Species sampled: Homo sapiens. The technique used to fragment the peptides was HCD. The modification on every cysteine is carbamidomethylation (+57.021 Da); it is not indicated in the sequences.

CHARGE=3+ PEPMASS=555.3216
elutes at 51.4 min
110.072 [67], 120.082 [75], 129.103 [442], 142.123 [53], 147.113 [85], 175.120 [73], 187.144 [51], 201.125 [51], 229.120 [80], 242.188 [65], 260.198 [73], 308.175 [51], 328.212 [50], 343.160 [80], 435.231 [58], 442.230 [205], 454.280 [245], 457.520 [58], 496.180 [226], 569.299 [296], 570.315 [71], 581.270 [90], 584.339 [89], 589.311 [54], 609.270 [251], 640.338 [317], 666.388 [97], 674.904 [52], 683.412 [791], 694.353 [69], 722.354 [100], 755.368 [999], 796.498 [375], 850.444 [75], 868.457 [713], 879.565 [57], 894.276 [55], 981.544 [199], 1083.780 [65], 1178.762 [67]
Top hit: LKLDNVLLDADGHIK 99%
Mods: none; Molecular formula: C74H126N20O23; Share of listed intensity explained: 78%; Source protein: Protein kinase C zeta type (PRKCZ, Q05513); Species: Homo sapiens; Stretches of unproven order: L1-K2, L3-N5, G12-H13
Fragment assignments:
110.072 → immonium H
129.103 → y1-H2O+
147.113 → y1+
201.125 → int. LD-CO
229.120 → int. LD
242.188 → b2+
260.198 → y2+
308.175 → int. GHI
343.160 → int. LDN
442.230 → int. LDNV
454.280 → y4+
569.299 → y5+
584.339 → b5+
589.311 → y11-NH3++
640.338 → y6+
666.388 → b6-NH3+
683.412 → b6+
755.368 → y7+
796.498 → b7+
850.444 → y8-H2O+
868.457 → y8+
981.544 → y9+